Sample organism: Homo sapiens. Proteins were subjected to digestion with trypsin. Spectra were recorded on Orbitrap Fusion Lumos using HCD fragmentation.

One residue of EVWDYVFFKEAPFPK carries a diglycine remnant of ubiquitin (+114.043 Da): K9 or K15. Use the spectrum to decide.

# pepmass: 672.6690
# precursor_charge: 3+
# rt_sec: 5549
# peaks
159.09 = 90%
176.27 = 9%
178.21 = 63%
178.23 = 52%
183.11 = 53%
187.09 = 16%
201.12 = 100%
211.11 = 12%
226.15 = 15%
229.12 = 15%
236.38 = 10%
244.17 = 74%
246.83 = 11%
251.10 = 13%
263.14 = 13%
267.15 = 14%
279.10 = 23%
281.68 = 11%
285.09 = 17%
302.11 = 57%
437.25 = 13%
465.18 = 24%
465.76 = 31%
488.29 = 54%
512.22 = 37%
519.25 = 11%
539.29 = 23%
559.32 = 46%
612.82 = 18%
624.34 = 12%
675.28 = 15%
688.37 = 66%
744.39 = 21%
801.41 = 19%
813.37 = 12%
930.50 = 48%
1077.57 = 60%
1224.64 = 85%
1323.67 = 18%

With the modification at K9, the peptide reads EVWDYVFFK[GG]EAPFPK. Modification at K9 explains y2 at 244.17, y4 at 488.29 and y6 at 688.37; modification at K15 does not.

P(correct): 0.99
Peaks accounted for: 201.12 (a2), 159.09 (W immonium), 1224.64 (y9), 244.17 (y2), 688.37 (y6), 1077.57 (y8), 302.11 (internal WD), 488.29 (y4), 930.50 (y7), 559.32 (y5), 512.22 (b4-H2O), 465.76 (y7++), 465.18 (internal WDY), 279.10 (internal DY), 539.29 (y8++), 801.41 (y12++), 612.82 (y9++), 675.28 (b5-H2O), 226.15 (y2-H2O), 229.12 (b2), 263.14 (internal YV), 251.10 (internal DY-CO), 211.11 (b2-H2O)